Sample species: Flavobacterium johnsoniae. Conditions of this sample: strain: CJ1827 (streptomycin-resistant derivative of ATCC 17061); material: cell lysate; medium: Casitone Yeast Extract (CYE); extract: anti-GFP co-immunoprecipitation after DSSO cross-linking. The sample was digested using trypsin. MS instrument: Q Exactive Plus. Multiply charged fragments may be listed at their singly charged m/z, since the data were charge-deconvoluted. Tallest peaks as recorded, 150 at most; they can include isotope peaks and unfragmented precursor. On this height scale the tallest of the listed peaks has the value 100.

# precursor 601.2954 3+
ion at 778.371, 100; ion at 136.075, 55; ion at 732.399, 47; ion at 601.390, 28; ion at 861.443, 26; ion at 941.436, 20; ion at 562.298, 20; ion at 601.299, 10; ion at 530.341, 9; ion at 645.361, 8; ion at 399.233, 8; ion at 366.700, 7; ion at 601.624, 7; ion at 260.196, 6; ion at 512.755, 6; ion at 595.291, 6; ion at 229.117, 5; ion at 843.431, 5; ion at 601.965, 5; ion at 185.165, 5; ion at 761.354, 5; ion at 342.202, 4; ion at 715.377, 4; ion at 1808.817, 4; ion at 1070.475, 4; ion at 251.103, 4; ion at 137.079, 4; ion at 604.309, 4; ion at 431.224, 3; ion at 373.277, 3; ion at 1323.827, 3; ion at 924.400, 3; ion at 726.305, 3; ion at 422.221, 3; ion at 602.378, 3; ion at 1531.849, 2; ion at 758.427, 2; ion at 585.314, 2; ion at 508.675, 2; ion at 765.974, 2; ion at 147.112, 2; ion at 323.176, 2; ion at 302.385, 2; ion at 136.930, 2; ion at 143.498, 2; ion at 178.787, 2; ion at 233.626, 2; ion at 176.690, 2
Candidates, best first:
#1 RELYTDYESDNLRK (almost certain, 99%)
Modifications: none
Molecular formula: C77H120N22O28
Theoretical neutral mass: 1800.8642 Da
Bonds covered: 8 of 13
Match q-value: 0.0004
Precursor neutral mass: 1800.864 Da
Residues whose order the peaks leave open: R1-L3, T5-D6, N11-R13
Marked peaks: 136.075 [imm. Y]; 137.079 [imm. Y M+1]; 147.112 [y1]; 366.700 [y6 2+]; 399.233 [b3]; 422.221 [y7-H2O 2+]; 431.224 [y7 2+]; 512.755 [y8 2+]; 530.341 [y4]; 562.298 [b4]; 595.291 [prec-H2O 3+]; 645.361 [y5]; 715.377 [y6-NH3]; 732.399 [y6]; 761.354 [b6-NH3]; 778.371 [b6]; 843.431 [y7-H2O]; 861.443 [y7]; 924.400 [b7-NH3]; 941.436 [b7]; 1070.475 [b8]